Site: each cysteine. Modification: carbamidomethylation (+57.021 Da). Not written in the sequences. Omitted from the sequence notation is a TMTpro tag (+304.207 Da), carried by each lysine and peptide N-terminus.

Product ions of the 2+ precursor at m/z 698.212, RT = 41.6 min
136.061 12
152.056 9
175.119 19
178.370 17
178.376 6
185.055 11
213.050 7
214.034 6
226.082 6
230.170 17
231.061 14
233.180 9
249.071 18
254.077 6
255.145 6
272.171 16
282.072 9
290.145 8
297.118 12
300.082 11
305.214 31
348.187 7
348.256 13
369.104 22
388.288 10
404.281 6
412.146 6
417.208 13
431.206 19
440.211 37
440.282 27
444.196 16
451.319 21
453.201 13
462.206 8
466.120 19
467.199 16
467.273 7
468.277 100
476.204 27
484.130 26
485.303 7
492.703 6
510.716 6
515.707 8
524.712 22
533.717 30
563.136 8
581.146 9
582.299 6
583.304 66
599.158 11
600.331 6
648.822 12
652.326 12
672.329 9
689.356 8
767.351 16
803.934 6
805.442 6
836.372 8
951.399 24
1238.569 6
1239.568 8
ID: YDS(+79.97)DS(+79.97)DDD
Estimated probability: 0.99
Other contenders: none in contention
Mods: phosphorylation on S3 and phosphorylation on S5
Theoretical neutral mass: 1394.4125 Da
Matched intensity: 29%
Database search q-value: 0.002
Source protein: Thioredoxin domain-containing protein 9 (Txndc9, Q9CQ79)
Location: 219-226
Species: Mus musculus
Neutral mass: 1394.409 Da
Annotated peaks: 249.071: y(2), 468.277: b(1), 583.304: b(2), 231.061: y(2)-H2O, 652.326: b(3)-H3PO4, 767.351: b(4)-H3PO4, 440.282: a(1), 305.214: cleaved tag

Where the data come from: Species: Mus musculus. Experimental condition: material: pancreas tissue; extract: phosphopeptide enrichment (Fe-NTA). Protease for the digest: trypsin. MS2 spectra: HCD, acquired on Orbitrap Fusion Lumos.